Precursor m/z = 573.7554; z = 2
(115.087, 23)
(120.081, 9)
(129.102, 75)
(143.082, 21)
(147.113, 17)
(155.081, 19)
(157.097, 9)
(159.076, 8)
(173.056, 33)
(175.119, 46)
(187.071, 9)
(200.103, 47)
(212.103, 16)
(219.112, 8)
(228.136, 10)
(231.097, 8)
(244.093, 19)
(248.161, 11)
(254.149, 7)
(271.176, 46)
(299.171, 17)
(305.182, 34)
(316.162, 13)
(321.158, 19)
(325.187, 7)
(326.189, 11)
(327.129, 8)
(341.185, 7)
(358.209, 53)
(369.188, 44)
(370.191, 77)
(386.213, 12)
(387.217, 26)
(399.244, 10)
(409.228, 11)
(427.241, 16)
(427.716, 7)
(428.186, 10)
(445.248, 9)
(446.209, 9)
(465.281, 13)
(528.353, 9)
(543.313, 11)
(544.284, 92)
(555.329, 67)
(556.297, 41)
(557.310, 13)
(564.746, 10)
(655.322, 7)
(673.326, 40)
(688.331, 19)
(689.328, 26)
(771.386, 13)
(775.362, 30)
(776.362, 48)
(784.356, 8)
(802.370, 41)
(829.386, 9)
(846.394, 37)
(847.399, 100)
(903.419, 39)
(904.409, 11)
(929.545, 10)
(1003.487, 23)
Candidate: DGATEEPNGTR (firm)
Modifications: none
Chemical formula: C44H71N15O21
Precursor mass error: +1.2 ppm
Backbone bonds with an ion: 6 of 10
Protein: DNA topoisomerase (ATP-hydrolyzing) (Amuc_1194, B2URD4)
Protein positions: 151-161
Organism: Akkermansia muciniphila
Order taken from the database: D1-G2, P7-T10
Peak annotations:
(115.087, 23) <?>
(120.081, 9) <?>
(129.102, 75) <?>
(143.082, 21) <?>
(147.113, 17) <?>
(155.081, 19) <?>
(157.097, 9) <?>
(159.076, 8) <?>
(173.056, 33) <b2>
(175.119, 46) <y1>
(187.071, 9) <?>
(200.103, 47) <?>
(212.103, 16) <?>
(219.112, 8) <?>
(228.136, 10) <?>
(231.097, 8) <?>
(244.093, 19) <b3>
(248.161, 11) <?>
(254.149, 7) <?>
(271.176, 46) <?>
(299.171, 17) <?>
(305.182, 34) <?>
(316.162, 13) <y3-NH3>
(321.158, 19) <?>
(325.187, 7) <?>
(326.189, 11) <?>
(327.129, 8) <b4-H2O>
(341.185, 7) <?>
(358.209, 53) <?>
(369.188, 44) <?>
(370.191, 77) <?>
(386.213, 12) <?>
(387.217, 26) <?>
(399.244, 10) <?>
(409.228, 11) <?>
(427.241, 16) <?>
(427.716, 7) <?>
(428.186, 10) <?>
(445.248, 9) <?>
(446.209, 9) <?>
(465.281, 13) <?>
(528.353, 9) <?>
(543.313, 11) <?>
(544.284, 92) <y5>
(555.329, 67) <?>
(556.297, 41) <?>
(557.310, 13) <?>
(564.746, 10) <parent-H2O++>
(655.322, 7) <y6-H2O>
(673.326, 40) <y6>
(688.331, 19) <?>
(689.328, 26) <?>
(771.386, 13) <?>
(775.362, 30) <?>
(776.362, 48) <?>
(784.356, 8) <y7-H2O>
(802.370, 41) <y7>
(829.386, 9) <?>
(846.394, 37) <?>
(847.399, 100) <?>
(903.419, 39) <y8>
(904.409, 11) <?>
(929.545, 10) <?>
(1003.487, 23) <?>
Likely co-fragmented peptide: AAGVASGSGEPNK/2 at m/z 572.78, with 143.082 b2, 147.113 y1, 200.103 b3, 299.171 b4, 358.209 y3, 688.331 y7, 775.362 y8, 846.394 y9

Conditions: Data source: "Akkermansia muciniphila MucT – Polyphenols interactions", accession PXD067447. The origin of the sample is Akkermansia muciniphila ATCC BAA-835. Sample conditions: strain: MucT (ATCC BAA-835); material: cells; medium: basal medium; treatment: vehicle control; time: 12 h. Protein cleavage by trypsin. These are HCD spectra acquired on Orbitrap Exploris 480.